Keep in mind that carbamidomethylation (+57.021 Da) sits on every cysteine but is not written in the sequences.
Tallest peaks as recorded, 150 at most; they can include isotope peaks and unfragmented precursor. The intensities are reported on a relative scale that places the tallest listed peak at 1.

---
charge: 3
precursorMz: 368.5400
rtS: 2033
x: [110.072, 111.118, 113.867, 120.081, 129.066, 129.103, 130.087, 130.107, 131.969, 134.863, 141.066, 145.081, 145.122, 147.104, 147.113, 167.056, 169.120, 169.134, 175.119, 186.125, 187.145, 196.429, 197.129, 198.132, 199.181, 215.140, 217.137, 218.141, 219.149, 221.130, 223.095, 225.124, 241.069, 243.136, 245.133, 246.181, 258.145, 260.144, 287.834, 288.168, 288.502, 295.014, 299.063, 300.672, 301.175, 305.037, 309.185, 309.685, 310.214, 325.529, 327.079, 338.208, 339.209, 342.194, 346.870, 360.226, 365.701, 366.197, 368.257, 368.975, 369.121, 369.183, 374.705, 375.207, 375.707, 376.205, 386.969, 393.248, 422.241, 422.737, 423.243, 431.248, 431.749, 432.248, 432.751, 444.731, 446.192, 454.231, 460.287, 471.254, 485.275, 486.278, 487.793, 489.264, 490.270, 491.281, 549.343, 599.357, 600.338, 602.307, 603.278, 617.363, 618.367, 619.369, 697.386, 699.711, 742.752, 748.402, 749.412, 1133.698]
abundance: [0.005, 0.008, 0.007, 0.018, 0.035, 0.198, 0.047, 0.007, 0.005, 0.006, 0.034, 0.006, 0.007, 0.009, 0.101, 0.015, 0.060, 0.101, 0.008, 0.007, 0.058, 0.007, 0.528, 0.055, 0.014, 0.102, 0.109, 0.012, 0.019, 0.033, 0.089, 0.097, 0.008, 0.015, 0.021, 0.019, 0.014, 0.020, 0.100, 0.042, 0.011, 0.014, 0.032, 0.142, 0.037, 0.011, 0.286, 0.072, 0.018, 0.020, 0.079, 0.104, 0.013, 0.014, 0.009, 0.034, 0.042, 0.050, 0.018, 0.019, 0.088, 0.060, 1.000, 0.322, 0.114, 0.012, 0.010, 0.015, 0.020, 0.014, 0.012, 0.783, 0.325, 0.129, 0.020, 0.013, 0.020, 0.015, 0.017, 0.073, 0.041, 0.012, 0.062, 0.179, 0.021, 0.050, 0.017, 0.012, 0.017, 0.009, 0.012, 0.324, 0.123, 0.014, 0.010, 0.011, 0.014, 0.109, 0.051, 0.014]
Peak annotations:
129.103,y1-H2O
130.087,y1-NH3
130.107,y1-H2O 13C
147.113,y1
215.140,a2
225.124,b2-H2O
243.136,b2
245.133,y4++
246.181,y2
258.145,internal KE
260.144,internal MK
287.834,y7+++
288.168,y7+++ 13C
288.502,y7+++ 13C2
300.672,y5-NH3++
301.175,y5-NH3++ 13C
309.185,y5++
309.685,y5++ 13C
325.529,y8+++
338.208,b3-H2O
339.209,b3-H2O 13C
360.226,y3
365.701,y6-H2O++
366.197,y6-NH3++
374.705,y6++
375.207,y6++ 13C
375.707,y6++ 13C2
376.205,y6++ 13C3
422.241,y7-H2O++
422.737,y7-NH3++
423.243,y7-NH3++ 13C
431.248,y7++
431.749,y7++ 13C
432.248,y7++ 13C2
432.751,y7++ 13C3
471.254,y4-H2O
487.793,y8++
489.264,y4
490.270,y4 13C
599.357,y5-H2O
600.338,y5-NH3
617.363,y5
618.367,y5 13C
619.369,y5 13C2
748.402,y6
749.412,y6 13C
Possible sequences:
* ELLMKENVK (90%)
Modifications: none; Formula: C48H86N12O15S; Theoretical neutral mass: 1102.6056 Da; Precursor mass error: -6.7 ppm; Matched intensity: 74%; Protein match: Coiled-coil domain-containing protein 172 (CCDC172, P0C7W6); Organism: Homo sapiens; Residues the ladder does not order: none

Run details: Sample species: Homo sapiens. Digestion enzyme: trypsin. The spectra were recorded with HCD fragmentation.